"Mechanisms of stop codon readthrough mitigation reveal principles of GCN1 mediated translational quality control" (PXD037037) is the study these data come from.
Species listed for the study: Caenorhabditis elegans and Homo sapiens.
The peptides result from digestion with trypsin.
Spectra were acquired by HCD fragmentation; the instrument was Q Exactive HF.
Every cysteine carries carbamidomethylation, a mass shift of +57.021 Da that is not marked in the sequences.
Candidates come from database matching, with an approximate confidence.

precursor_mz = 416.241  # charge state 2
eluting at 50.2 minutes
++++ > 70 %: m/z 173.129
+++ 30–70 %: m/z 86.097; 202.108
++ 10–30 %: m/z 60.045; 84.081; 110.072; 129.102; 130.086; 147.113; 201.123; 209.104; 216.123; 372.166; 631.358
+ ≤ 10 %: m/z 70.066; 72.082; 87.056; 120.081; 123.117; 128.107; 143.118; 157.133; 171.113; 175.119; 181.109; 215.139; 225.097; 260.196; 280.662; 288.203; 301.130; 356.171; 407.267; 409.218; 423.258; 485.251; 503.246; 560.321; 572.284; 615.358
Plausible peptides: {"SIAH(+15.99)FLK": "fair, 70%", "something else": "speculative, 30%"}
Marked peaks: y1+ 147.113; y2+ 260.196; y3+ 407.267; y4+ 560.321; y4++ 280.662; y5+ 631.358; b2+ 201.123; b5+ 572.284; y1-H2O+ 129.102; y1-NH3+ 130.086; a1+ 60.045; a2+ 173.129; internal AH(+15.99) 225.097; internal H(+15.99)F 301.130; internal AH(+15.99)F 372.166; internal IAH(+15.99)F 485.251; immonium K-NH3 84.081; immonium L/I 86.097; immonium H 110.072; immonium F 120.081